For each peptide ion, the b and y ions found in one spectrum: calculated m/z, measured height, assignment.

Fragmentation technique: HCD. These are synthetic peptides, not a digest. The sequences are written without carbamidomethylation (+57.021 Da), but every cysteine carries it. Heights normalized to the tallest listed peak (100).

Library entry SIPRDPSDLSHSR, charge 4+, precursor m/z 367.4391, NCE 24
175.119(8.1) y1
200.109(9.1) y3²⁺
201.123(15.8) b2
243.625(10.5) y4²⁺
262.151(10.1) y2
300.151(3.4) y8³⁺
300.167(10.3) y5²⁺
399.210(16.7) y3
422.878(100.0) y11³⁺
449.723(8.1) y8²⁺
486.242(30.0) y4
599.326(3.7) y5
714.353(5.0) y6
868.416(2.9) b8

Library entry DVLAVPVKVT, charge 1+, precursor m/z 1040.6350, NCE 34
215.103(24.8) b2
219.134(1.0) y2
328.187(93.6) b3
347.229(29.0) y3
399.224(100.0) b4
446.297(2.2) y4
498.292(10.2) b5
543.350(50.4) y5
595.345(3.3) b6
642.419(4.7) y6
694.413(0.4) b7
713.456(1.0) y7
822.508(1.1) b8
826.540(0.7) y8
921.577(6.8) b9
925.608(0.4) y9

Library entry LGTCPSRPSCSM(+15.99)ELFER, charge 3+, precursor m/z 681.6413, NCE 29
171.113(5.5) b2
175.119(5.1) y1
226.119(0.9) y3²⁺
272.160(4.5) b3
304.162(1.0) y2
386.692(0.6) b7²⁺
432.191(2.3) b4
451.230(3.6) y3
564.314(2.8) y4
636.273(1.5) y10²⁺
693.357(3.8) y5
714.324(1.6) y11²⁺
757.840(5.0) y12²⁺
772.377(1.8) b7
806.366(100.0) y13²⁺
840.392(1.0) y6
886.382(21.2) y14²⁺
927.424(1.2) y7
936.906(8.7) y15²⁺
965.416(23.8) y16²⁺
1087.455(0.5) y8
1271.539(1.8) y10

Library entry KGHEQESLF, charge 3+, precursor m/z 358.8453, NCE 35
166.086(100.0) y1
186.124(1.9) b2
226.616(4.5) b4²⁺
279.170(0.5) y2
290.646(9.3) b5²⁺
323.183(7.6) b3
355.167(13.7) b6²⁺
398.683(21.7) b7²⁺
452.225(5.4) b4
455.225(0.3) b8²⁺
580.284(5.7) b5
709.326(5.5) b6
796.358(11.2) b7

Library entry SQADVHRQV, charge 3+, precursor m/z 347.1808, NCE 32
118.086(4.2) y1
216.098(11.3) b2
246.145(1.7) y2
270.156(83.8) y4²⁺
287.135(2.0) b3
319.690(28.7) y5²⁺
377.204(13.9) y6²⁺
402.246(53.8) y3
412.722(14.7) y7²⁺
539.305(100.0) y4
638.373(24.7) y5
753.400(17.6) y6
824.437(3.2) y7

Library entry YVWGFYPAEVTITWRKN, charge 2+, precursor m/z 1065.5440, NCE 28
506.240(22.3) b4
653.308(18.4) b5
704.384(12.1) y5
739.394(20.3) y12²⁺
816.372(17.8) b6
841.438(18.0) y14²⁺
918.516(14.8) y7
934.478(65.1) y15²⁺
1314.716(100.0) y11
1477.780(30.2) y12

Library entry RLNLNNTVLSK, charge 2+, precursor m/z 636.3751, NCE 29
147.113(32.6) y1
234.145(100.0) y2
270.192(1.4) b2
306.185(1.1) b5²⁺
347.229(61.1) y3
363.206(8.5) b6²⁺
384.235(4.3) b3
413.730(48.8) b7²⁺
446.297(9.7) y4
463.264(10.5) b8²⁺
497.319(5.5) b4
519.806(4.3) b9²⁺
547.345(3.1) y5
563.322(5.5) b10²⁺
611.362(10.3) b5
661.388(1.9) y6
725.405(15.1) b6
775.431(1.7) y7
826.453(42.2) b7
888.515(0.7) y8
925.521(82.4) b8
1002.558(1.3) y9
1038.605(64.7) b9
1115.642(2.2) y10
1125.637(23.1) b10